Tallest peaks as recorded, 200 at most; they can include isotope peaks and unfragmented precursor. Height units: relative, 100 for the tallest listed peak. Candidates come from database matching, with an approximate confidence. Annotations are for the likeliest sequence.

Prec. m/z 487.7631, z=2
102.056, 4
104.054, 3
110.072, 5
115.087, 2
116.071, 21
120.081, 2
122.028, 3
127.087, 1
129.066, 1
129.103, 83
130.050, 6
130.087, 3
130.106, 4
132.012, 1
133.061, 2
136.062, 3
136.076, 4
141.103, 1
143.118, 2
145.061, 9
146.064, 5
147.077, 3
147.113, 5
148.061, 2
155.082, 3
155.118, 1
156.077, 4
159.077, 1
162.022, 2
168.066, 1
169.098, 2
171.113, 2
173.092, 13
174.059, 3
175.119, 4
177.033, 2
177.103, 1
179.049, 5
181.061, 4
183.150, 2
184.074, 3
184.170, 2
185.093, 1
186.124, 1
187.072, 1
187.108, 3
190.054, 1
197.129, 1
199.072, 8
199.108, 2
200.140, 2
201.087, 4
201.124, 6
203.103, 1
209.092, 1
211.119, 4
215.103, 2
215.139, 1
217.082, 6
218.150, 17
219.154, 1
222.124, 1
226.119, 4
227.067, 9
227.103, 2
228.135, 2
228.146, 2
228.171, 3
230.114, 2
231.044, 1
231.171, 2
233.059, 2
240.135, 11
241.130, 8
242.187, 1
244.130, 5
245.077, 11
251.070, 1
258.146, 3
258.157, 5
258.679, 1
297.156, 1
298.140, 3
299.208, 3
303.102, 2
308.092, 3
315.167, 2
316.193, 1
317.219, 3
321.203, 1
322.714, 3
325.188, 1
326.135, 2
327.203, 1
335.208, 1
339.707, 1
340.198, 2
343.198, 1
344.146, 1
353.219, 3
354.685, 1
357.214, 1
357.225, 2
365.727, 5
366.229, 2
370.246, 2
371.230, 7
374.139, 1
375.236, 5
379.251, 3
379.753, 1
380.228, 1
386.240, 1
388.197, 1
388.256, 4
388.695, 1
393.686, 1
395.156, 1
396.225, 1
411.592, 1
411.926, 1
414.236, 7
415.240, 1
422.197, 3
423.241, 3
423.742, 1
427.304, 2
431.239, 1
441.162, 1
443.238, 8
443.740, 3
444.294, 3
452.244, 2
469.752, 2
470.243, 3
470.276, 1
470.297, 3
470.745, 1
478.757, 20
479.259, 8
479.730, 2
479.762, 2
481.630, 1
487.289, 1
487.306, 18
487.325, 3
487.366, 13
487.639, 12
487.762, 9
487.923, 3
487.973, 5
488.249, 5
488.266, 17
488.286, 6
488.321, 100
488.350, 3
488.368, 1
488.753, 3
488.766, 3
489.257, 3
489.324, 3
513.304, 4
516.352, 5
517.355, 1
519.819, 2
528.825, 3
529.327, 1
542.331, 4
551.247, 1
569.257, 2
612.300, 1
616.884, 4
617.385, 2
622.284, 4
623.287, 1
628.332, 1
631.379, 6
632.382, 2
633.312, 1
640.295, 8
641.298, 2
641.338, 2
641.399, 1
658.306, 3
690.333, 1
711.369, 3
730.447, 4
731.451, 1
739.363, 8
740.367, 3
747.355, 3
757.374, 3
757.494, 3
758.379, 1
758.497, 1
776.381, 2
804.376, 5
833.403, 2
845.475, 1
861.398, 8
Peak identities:
  218.150 y2+ +KA
  317.219 y3+ +V
  388.256 y4+ +A
  516.352 y5+ +K
  258.679 y5++
  631.379 y6+ +D
  316.193 y6++
  730.447 y7+ +V
  365.727 y7++
  845.475 y8+ +D
  423.241 y8++
  245.077 b2+ +ED
  344.146 b3+ +V
  658.306 b6+ +DKA
  757.374 b7+ +V
  443.238 b8++ +K
  200.140 y2-H2O+
  201.124 y2-NH3+
  299.208 y3-H2O+
  370.246 y4-H2O+
  371.230 y4-NH3+
  357.214 y7-NH3++
  414.236 y8-H2O++
  227.067 b2-H2O+
  326.135 b3-H2O+
  441.162 b4-H2O+
  569.257 b5-H2O+
  640.295 b6-H2O+
  739.363 b7-H2O+
  102.056 a1+
  217.082 a2+
  478.757 precursor-H2O++
  487.762 precursor++
  315.167 DKA internal
  343.198 VDK internal
  427.304 KAVK internal
  219.154 y2+ 13C
  366.229 y7++ 13C
  423.742 y8++ 13C
  443.740 b8++ 13C
  479.259 precursor-H2O++ 13C
  479.762 precursor-H2O++ 13C2
  517.355 y5+ 13C
  632.382 y6+ 13C
  641.298 b6-H2O+ 13C
  731.451 y7+ 13C
  740.367 b7-H2O+ 13C
  758.379 b7+ 13C
Ranked matches:
* EDVDKAVKA - 0.99
PTMs: none
Formula: C41H71N11O16
Monoisotopic mass: 973.5080 Da
Mass error: +3.7 ppm
Matched intensity: 25%
Bonds covered: 8 of 8
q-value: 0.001
Source protein: Aldehyde dehydrogenase, mitochondrial (Aldh2, P47738)
Position in protein: 76-84
Residues whose order the peaks leave open: none

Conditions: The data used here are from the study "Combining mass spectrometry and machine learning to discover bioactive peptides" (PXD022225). This one is from Mus musculus. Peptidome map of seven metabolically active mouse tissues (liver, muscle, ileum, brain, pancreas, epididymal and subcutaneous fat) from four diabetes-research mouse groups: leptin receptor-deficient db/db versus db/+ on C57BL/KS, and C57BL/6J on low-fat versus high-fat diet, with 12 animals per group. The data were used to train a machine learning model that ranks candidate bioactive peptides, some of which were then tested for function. The sample: material: liver; strain: C57BL/KS; genotype: Lepr db/+; health: lean control; time: age 15 weeks. Note that the peptides were measured with no protease digestion. Fragmentation method: HCD.